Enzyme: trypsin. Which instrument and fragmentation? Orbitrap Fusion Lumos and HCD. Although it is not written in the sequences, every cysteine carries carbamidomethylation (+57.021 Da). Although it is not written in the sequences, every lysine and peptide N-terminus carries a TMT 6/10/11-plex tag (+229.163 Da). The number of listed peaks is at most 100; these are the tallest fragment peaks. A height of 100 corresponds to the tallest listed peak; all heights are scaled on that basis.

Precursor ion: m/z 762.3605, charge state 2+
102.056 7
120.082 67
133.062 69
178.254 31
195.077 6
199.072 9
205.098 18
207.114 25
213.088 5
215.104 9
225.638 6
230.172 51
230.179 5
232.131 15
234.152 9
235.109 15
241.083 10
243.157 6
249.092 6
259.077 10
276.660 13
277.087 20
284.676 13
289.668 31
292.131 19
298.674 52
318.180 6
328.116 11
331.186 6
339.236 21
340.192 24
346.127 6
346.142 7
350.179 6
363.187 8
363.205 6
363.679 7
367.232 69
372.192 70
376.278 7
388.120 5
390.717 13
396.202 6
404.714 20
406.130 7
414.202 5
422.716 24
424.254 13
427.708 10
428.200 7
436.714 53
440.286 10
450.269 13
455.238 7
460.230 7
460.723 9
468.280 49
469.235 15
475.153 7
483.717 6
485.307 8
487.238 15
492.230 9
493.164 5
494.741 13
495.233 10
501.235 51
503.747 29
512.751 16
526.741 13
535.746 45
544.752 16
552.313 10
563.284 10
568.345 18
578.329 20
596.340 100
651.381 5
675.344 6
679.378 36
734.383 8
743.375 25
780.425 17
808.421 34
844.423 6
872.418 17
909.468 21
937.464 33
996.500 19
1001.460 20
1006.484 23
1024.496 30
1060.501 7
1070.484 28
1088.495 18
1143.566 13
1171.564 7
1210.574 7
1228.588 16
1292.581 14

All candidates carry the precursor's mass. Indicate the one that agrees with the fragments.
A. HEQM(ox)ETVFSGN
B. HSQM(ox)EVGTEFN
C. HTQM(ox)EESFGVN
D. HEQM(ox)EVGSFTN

It is C, HTQM(ox)EESFGVN. Count the b and y ions that match: 4 for A, 2 for B, 13 for C and 2 for D.

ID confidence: confident
Explained peaks: imm(E) (102.056), imm(F) (120.082), y1 (133.062), internal-FG (205.098), internal-SF-CO (207.114), y2-NH3 (215.104), tag ion (230.172), y2 (232.131), internal-SF (235.109), internal-M(ox)E-CO (249.092), internal-M(ox)E-H2O (259.077), internal-M(ox)E (277.087), internal-SFG (292.131), internal-EES-H2O (328.116), a1 (339.236), internal-EES (346.127), b1 (367.232), internal-M(ox)EE-H2O (388.120), internal-M(ox)EE (406.130), b5-H2O 2+ (427.708), b5-NH3 2+ (428.200), b5 2+ (436.714), a2 (440.286), b2-H2O (450.269), b2 (468.280), b6-H2O 2+ (492.230), internal-M(ox)EES (493.164), b6 2+ (501.235), b7-H2O 2+ (535.746), b7 2+ (544.752), a3 (568.345), b3-H2O (578.329), b3 (596.340), b4-CH4SO (679.378), b4 (743.375), b5-CH4SO (808.421), a5 (844.423), b5 (872.418), b6-CH4SO (937.464), b6 (1001.460), b7-CH4SO (1024.496), a7 (1060.501), b7-H2O (1070.484), b7 (1088.495), b8-CH4SO (1171.564), b9-CH4SO (1228.588), b9 (1292.581)